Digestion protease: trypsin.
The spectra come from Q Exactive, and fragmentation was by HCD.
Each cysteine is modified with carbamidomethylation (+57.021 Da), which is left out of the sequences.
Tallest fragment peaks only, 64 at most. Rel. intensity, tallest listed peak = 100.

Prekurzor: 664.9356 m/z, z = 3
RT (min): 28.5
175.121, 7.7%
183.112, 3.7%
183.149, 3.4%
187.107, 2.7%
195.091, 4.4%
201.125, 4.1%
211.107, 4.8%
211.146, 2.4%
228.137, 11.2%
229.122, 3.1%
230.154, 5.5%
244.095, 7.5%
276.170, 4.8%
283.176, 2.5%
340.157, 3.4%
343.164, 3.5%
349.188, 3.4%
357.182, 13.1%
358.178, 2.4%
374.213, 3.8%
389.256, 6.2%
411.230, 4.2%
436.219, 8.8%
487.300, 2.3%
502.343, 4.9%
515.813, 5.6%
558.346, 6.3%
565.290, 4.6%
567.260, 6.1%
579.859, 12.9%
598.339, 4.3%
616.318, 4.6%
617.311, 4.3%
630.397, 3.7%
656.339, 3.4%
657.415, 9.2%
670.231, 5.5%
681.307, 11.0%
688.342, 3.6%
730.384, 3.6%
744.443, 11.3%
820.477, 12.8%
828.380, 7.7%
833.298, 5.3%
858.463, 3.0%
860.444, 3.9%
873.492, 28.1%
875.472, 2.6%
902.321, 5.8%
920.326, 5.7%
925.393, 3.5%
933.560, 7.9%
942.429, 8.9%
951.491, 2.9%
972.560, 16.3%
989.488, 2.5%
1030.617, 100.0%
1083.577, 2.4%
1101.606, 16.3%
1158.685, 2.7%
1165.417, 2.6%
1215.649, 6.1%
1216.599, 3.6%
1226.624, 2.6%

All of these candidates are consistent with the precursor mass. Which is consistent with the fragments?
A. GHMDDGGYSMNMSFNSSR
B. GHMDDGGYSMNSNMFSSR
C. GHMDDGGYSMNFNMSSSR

C

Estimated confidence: secure
Peak annotations:
ion	m/z
y1	175.12
b2	195.09
y3	349.19
y4	436.22
y5	567.26
b7	670.23
y6	681.31
y7	828.38
b8	833.30
b9-H2O	902.32
b9	920.33
y8-NH3	925.39
y8	942.43
b11	1165.42